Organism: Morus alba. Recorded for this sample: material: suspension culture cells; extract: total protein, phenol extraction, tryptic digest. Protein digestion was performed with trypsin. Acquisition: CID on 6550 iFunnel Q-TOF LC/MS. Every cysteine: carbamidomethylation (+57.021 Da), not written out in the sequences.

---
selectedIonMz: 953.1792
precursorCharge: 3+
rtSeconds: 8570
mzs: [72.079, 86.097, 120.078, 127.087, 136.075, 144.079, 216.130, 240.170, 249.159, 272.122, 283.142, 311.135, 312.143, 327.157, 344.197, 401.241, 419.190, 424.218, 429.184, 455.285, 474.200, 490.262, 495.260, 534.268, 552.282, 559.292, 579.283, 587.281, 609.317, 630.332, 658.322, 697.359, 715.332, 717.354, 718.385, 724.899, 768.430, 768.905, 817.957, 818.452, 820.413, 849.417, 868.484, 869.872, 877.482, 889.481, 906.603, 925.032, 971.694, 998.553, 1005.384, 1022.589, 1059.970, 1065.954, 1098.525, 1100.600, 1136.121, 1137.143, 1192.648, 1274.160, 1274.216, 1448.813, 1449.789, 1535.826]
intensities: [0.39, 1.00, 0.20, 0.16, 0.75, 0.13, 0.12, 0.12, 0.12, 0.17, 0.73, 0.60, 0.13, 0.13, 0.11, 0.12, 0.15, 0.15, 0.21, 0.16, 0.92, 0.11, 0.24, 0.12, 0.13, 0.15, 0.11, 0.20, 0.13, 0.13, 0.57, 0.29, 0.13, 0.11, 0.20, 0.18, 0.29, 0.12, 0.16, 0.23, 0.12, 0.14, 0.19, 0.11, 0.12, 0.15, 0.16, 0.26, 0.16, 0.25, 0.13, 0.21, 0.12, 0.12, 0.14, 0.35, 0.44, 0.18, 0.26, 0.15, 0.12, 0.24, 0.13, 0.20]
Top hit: YFYIAGFFLTVSPESILLVAEHAAAK
Confidence: secure
Elemental formula: C139H205N29O36; Calculated mass: 2856.5102 Da; Mass error: +1.9 ppm; Share of listed intensity explained: 67%; Bonds covered: 13 of 25; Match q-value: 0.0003; Stretches of unproven order: Y1-F2, P13-I16, L17-V19, A20-K26
Fragment matches: 72.079: imm V, 86.097: imm L/I, 120.078: imm F, 136.075: imm Y, 283.142: a(2), 311.135: b(2), 401.241: internal LTVS, 424.218: internal FYI, 474.200: b(3), 495.260: internal FYIA, 559.292: a(4), 587.281: b(4), 658.322: b(5), 697.359: y(7), 715.332: b(6), 724.899: y(14)^2+, 768.430: y(15)^2+, 817.957: y(16)^2+, 818.452: y(16)^2+ iso1, 868.484: y(17)^2+, 925.032: y(18)^2+, 998.553: y(19)^2+, 1022.589: y(10), 1100.600: y(21)^2+, 1136.121: y(22)^2+, 1192.648: y(23)^2+, 1274.216: y(24)^2+, 1448.813: y(14), 1535.826: y(15)